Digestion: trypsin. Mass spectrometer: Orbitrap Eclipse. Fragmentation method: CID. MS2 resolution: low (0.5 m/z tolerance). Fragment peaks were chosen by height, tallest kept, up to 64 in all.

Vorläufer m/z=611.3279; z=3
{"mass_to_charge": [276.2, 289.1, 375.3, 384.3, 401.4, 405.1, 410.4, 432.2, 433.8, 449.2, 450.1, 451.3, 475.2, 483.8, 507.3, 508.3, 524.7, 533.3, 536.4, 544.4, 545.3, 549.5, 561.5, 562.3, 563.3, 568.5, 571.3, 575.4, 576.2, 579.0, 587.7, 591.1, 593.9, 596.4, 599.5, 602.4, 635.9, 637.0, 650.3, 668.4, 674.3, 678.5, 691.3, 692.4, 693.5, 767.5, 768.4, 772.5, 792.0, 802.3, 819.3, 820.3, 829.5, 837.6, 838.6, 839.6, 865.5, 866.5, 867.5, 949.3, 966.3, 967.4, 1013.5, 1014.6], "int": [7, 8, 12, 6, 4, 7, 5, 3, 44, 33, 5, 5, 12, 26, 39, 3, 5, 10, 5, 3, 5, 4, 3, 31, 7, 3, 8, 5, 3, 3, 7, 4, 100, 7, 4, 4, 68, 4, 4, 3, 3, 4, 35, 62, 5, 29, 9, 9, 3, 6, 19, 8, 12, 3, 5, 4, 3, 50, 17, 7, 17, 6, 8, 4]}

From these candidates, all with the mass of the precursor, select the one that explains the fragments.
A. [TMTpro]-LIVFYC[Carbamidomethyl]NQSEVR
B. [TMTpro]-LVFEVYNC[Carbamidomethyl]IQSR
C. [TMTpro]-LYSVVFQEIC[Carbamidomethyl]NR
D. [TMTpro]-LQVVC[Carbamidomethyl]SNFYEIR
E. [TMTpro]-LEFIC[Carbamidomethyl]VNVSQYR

[TMTpro]-LYSVVFQEIC[Carbamidomethyl]NR, listed as C. How many b and y ions match? 0 for A, 0 for B, 13 for C, 2 for D and 2 for E.

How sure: 0.99
Peak labels: 289.1 -> y2 | 449.2 -> y3 | 562.3 -> y4 | 691.3 -> y5 | 819.3 -> y6 | 410.4 -> y6^2 | 966.3 -> y7 | 483.8 -> y7^2 | 533.3 -> y8^2 | 668.4 -> b3 | 767.5 -> b4 | 866.5 -> b5 | 433.8 -> b5^2 | 1013.5 -> b6 | 507.3 -> b6^2 | 571.3 -> b7^2 | 635.9 -> b8^2 | 692.4 -> b9^2 | 772.5 -> b10^2 | 829.5 -> b11^2 | 674.3 -> y5-NH3 | 650.3 -> b3-H2O | 475.2 -> y7-NH3^2 or y7-H2O^2 | 450.1 -> y3 M+1 | 768.4 -> b4 M+1 | 820.3 -> y6 M+1 | 867.5 -> b5 M+1 | 967.4 -> y7 M+1 | 1014.6 -> b6 M+1